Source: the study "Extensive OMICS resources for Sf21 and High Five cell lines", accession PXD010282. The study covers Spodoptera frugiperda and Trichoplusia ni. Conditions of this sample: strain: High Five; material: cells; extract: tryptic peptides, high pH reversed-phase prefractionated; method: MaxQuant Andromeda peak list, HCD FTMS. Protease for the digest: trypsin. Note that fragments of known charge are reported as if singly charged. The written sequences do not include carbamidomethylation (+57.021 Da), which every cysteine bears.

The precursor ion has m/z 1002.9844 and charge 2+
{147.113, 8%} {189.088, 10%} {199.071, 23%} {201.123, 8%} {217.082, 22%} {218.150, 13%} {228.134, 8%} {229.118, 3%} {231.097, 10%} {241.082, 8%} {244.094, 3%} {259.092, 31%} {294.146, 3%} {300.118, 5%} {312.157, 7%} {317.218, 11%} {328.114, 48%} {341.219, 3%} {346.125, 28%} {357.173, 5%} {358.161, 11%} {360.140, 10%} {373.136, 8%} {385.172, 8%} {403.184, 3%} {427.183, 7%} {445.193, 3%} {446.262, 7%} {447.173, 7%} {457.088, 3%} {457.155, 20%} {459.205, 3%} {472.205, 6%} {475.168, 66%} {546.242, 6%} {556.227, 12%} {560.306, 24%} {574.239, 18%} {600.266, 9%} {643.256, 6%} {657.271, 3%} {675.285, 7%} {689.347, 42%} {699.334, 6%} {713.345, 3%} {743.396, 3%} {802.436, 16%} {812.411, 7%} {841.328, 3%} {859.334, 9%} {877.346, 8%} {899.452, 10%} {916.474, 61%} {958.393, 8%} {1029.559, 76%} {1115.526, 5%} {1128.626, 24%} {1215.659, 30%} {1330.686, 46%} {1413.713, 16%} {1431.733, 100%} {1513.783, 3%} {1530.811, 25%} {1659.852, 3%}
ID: DTEEVTDSVINIENEVAK
ID confidence: confident, 99%
Modifications: none | Calculated monoisotopic mass: 2003.9535 Da | Error: +0.4 ppm | Matched intensity: 92% | Backbone bonds with an ion: 16 of 17 | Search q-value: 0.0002 | Protein's organism: Trichoplusia ni | Order not shown by the fragments: D1-T2
Peaks accounted for: 147.113: y1, 189.088: a2, 199.071: b2-H2O, 201.123: y2-NH3, 217.082: b2, 218.150: y2, 228.134: internal-IN, 229.118: internal-EV, 231.097: internal-TE, 241.082: internal-EE-H2O, 244.094: internal-EN, 259.092: internal-EE, 317.218: y3, 328.114: b3-H2O, 341.219: internal-INI, 346.125: b3, 358.161: internal-EEV, 360.140: internal-TEE, 373.136: internal-ENE, 403.184: internal-VTDS, 445.193: internal-EVTD, 446.262: y4, 447.173: a4, 457.155: b4-H2O, 472.205: internal-ENEV, 475.168: b4, 546.242: a5, 556.227: b5-H2O, 560.306: y5, 574.239: b5, 657.271: b6-H2O, 675.285: b6, 689.347: y6, 802.436: y7, 859.334: b8-H2O, 877.346: b8, 899.452: y8-NH3, 916.474: y8, 958.393: b9-H2O, 1029.559: y9, 1128.626: y10, 1215.659: y11, 1330.686: y12, 1413.713: y13-H2O, 1431.733: y13, 1513.783: y14-NH3, 1530.811: y14, 1659.852: y15